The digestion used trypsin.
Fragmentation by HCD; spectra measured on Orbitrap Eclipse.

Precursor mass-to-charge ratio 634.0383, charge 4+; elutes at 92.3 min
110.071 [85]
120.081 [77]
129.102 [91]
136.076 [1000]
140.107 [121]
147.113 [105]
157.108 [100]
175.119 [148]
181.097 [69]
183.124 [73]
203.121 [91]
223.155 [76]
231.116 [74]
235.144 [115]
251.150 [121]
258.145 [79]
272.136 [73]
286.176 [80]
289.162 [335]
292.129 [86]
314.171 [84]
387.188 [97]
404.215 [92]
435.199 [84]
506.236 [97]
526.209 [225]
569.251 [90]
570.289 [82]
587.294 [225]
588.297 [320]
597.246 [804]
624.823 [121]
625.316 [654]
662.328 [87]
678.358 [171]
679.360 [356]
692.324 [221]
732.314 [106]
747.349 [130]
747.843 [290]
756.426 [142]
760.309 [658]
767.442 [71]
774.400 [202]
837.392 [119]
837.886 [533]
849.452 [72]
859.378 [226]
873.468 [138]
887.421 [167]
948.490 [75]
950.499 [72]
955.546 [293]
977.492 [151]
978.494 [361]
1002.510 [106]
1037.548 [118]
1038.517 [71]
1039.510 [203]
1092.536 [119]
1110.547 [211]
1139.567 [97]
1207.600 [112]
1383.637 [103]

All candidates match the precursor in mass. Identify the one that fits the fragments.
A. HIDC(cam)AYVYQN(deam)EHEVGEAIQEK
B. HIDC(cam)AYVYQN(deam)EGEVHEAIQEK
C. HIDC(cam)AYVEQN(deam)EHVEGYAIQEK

A

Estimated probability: 0.95
Ions assigned:
136.08: Imm-Y
597.25: b5
760.31: b6
837.89: y14 2+
747.84: y13-NH3 2+
859.38: b7
526.21: b4
692.32: y12 2+
774.40: y7
887.42: y15 2+
873.47: y8
747.35: y13-H2O 2+
251.15: b2
1002.51: y9
732.31: a6
147.11: y1
1383.64: y12
1139.57: y10
387.19: y3-NH3
404.22: y3
129.10: y1-H2O
569.25: a5
292.13: internal YQ
110.07: Imm-H
314.17: internal EAI
570.29: y10 2+
258.15: y2-H2O
223.16: a2